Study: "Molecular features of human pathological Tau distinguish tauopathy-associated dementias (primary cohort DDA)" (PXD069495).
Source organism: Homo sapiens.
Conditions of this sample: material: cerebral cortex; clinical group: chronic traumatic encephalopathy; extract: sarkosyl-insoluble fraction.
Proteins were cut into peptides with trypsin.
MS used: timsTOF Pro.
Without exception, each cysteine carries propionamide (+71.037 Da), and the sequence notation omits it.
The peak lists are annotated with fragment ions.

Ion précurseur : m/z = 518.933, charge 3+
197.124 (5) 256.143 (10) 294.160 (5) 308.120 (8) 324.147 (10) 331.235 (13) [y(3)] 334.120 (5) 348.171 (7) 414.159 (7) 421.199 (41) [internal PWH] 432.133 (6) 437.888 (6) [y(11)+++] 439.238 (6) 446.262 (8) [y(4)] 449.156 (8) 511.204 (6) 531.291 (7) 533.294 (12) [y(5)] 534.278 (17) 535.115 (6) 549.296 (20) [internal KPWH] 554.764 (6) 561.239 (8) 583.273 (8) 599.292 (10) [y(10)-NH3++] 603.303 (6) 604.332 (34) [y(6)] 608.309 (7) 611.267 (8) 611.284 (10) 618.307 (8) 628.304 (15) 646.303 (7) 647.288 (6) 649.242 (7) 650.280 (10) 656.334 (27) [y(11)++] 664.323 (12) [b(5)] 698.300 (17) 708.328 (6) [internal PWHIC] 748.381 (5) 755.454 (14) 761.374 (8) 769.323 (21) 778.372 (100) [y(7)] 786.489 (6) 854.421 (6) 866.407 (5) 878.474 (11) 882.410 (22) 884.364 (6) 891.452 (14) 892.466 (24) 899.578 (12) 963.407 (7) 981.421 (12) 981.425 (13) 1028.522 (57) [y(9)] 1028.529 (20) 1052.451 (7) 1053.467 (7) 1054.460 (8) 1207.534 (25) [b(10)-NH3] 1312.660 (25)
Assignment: DKPWHICASDAIK 99%
Molecular formula: C69H107N19O20S
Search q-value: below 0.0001
Protein: ADP-ribosylation factor-like protein 6 (ARL6, Q9H0F7)
Protein's organism: Homo sapiens
Stretches of unproven order: D1-K2, P3-W4, A11-K13